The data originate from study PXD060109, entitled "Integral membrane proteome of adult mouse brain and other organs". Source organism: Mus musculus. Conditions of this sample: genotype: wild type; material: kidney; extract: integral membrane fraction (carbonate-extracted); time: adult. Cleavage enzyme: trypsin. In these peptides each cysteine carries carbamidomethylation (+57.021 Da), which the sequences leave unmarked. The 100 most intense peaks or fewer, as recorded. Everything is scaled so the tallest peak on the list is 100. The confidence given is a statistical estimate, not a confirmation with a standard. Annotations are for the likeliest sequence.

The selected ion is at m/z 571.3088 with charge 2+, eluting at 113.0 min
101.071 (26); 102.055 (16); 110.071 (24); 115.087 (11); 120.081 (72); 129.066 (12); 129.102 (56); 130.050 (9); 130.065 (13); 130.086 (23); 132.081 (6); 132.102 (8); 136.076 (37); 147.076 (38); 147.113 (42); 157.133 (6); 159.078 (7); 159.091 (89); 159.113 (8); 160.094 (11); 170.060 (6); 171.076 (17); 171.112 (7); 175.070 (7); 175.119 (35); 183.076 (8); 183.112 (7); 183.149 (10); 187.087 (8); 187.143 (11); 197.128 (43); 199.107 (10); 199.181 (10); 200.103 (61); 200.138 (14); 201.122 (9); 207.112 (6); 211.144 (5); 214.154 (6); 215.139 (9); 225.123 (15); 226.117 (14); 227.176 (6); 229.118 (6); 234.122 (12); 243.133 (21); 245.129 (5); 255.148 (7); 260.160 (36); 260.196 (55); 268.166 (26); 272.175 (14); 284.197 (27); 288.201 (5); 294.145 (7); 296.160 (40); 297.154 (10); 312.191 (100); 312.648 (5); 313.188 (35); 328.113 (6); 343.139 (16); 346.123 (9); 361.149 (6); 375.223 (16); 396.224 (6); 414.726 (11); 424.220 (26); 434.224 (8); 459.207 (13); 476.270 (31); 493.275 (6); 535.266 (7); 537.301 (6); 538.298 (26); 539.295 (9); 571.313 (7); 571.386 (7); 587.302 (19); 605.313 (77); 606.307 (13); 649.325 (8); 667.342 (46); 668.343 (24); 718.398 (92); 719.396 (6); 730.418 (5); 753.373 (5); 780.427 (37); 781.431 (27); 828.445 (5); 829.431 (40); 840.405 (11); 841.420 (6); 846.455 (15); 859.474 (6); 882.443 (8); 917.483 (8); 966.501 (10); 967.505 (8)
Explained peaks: 147.113 -> y1; 260.196 -> y2; 375.223 -> y3; 476.270 -> y4; 605.313 -> y5; 718.398 -> y6; 846.455 -> y7; 917.483 -> y8; 225.123 -> b2; 296.160 -> b3; 424.220 -> b4; 537.301 -> b5; 129.102 -> y1-H2O; 130.086 -> y1-NH3; 587.302 -> y5-H2O; 828.445 -> y7-H2O; 829.431 -> y7-NH3; 414.726 -> y7-H2O++; 207.112 -> b2-H2O; 197.128 -> a2; 268.166 -> a3; 396.224 -> a4; 313.188 -> LAQ internal; 328.113 -> ETD-H2O internal; 346.123 -> ETD internal; 459.207 -> IETD internal; 101.071 -> imm(Q); 102.055 -> imm(E); 719.396 -> y6 isotope
Call: [Gln->pyro-Glu]-QLAQIETDLK - 99%
Error: +0.3 ppm
Intensity explained: 40%
Bonds covered: 8 of 9
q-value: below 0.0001
Source protein: V-type proton ATPase subunit C 2 (Atp6v1c2, Q99L60)
Position in protein: 127-136
Taxon: Mus musculus
Order not fixed by the main ion series: Q1-L2